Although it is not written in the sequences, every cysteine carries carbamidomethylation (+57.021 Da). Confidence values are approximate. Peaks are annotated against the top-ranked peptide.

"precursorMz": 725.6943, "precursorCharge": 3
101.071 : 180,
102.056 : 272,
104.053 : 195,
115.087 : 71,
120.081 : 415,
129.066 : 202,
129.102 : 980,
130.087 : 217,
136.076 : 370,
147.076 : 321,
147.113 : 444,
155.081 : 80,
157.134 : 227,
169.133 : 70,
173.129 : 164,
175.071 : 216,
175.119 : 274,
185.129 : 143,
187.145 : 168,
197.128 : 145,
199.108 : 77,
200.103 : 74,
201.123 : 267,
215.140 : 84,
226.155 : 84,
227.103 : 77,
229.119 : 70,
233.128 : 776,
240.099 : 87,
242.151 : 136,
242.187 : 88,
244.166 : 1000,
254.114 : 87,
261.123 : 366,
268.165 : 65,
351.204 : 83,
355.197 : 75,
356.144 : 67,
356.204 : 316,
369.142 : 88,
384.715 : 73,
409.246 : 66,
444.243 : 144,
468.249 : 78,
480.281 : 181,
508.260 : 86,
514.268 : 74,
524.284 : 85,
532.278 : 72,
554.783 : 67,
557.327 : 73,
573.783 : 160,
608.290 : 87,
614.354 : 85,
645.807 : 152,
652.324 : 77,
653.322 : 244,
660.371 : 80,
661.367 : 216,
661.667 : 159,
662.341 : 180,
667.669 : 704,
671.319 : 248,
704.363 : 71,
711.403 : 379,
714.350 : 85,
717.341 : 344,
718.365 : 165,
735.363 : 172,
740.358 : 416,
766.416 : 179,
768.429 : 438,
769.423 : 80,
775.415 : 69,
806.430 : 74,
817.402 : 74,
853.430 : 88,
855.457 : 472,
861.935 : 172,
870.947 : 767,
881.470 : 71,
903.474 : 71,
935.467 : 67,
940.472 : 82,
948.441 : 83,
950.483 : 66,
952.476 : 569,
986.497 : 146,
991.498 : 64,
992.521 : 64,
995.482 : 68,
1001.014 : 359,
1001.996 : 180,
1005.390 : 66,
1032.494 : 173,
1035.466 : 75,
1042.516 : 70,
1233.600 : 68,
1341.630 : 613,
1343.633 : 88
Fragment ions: {"147.113": "y1 +K", "244.166": "y2 +P", "444.243": "y4 +AE", "557.327": "y5 +L", "614.354": "y6 +G", "711.403": "y7 +P", "356.204": "y7++", "768.429": "y8 +G", "384.715": "y8++", "855.457": "y9 +S", "986.497": "y10 +M", "1341.630": "y13 +PEE", "671.319": "y13++", "735.363": "y14++ +K", "870.947": "y17++ +GTL", "952.476": "y18++ +Y", "1001.014": "y19++ +P", "667.669": "y19+++", "175.071": "b2 +SS", "129.102": "y1-H2O", "130.087": "y1-NH3", "226.155": "y2-H2O", "355.197": "y3-H2O", "861.935": "y17-H2O++", "254.114": "b3-H2O", "817.402": "b8-NH3", "1042.516": "b10-H2O", "147.076": "a2", "155.081": "int(GP)", "157.134": "int(LA-CO)", "185.129": "int(LA)", "187.145": "int(TL-CO)", "197.128": "int(TL-H2O)", "199.108": "int(PE-CO)", "215.140": "int(TL)", "227.103": "int(PE)", "233.128": "int(PY-CO)", "242.151": "int(GLA)", "242.187": "int(LK)", "261.123": "int(PY)", "268.165": "int(PGL)", "356.144": "int(PEE)", "532.278": "int(PYGTL)", "660.371": "int(PYGTLK)", "102.056": "immonium E", "104.053": "immonium M", "136.076": "immonium Y"}
Top hit: SSPYGTLKPEEMSGPGLAEPK (secure, 99%)
Molecular formula: C95H151N23O33S
Mass error: +2.1 ppm
Explained intensity: 65%
Bonds covered: 14 of 20
From protein: Protein PRRC2B (PRRC2B, Q5JSZ5)
Neutral mass: 2174.061 Da
Residues the ladder does not order: G5-L7, P9-E11, A18-E19

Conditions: The material is from Homo sapiens. Digestion was done with trypsin. MS2 fragmentation method: HCD.